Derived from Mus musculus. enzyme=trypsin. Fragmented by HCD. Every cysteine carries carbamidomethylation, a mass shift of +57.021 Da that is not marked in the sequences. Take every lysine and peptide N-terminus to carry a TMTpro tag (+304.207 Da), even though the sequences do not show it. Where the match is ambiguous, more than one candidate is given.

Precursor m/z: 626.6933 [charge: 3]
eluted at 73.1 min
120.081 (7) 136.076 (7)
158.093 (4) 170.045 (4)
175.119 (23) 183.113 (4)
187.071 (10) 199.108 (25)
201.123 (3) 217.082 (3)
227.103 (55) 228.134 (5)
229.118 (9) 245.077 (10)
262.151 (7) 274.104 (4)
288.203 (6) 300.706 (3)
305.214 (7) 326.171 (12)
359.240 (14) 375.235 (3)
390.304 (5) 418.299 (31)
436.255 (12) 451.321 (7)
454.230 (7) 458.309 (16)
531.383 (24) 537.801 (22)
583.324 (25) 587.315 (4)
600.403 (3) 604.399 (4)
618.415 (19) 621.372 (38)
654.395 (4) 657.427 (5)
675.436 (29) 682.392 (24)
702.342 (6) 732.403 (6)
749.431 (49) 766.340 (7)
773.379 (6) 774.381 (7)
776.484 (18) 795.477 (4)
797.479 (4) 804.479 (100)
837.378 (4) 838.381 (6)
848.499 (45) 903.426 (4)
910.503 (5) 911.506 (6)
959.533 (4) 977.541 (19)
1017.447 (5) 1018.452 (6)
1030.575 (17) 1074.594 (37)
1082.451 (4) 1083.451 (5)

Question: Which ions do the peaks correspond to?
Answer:
| m/z | ion |
|---|---|
| 175.119 | y1 |
| 288.203 | y2 |
| 359.240 | y3 |
| 458.309 | y4 |
| 621.372 | y5 |
| 749.431 | y6 |
| 848.499 | y7 |
| 977.541 | y8 |
| 1074.594 | y9 |
| 537.801 | y9++ |
| 418.299 | b1 |
| 531.383 | b2 |
| 618.415 | b3 |
| 675.436 | b4 |
| 804.479 | b5 |
| 1030.575 | b7 |
| 158.093 | y1-NH3 |
| 732.403 | y6-NH3 |
| 959.533 | y8-H2O |
| 600.403 | b3-H2O |
| 657.427 | b4-H2O |
| 390.304 | a1 |
| 776.484 | a5 |
| 183.113 | internal LS-H2O |
| 187.071 | internal GE |
| 199.108 | internal EP-CO |
| 201.123 | internal LS |
| 227.103 | internal EP |
| 228.134 | internal VQ |
| 229.118 | internal EV |
| 274.104 | internal SGE |
| 326.171 | internal PEV |
| 454.230 | internal PEVQ |
| 136.076 | Y immonium |
| 305.214 | tag ion |

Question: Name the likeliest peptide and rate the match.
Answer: LLSGEPEVQYVALR 99%

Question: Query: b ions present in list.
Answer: b1, b2, b3, b4, b5 and b7.

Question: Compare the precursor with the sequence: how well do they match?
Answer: From the calculated m/z, 626.6934, an error of -0.1 ppm follows.

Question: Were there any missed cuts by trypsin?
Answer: No missed sites.

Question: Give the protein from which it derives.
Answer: AP-2 complex subunit beta (Ap2b1, Q9DBG3), residues 291 to 304.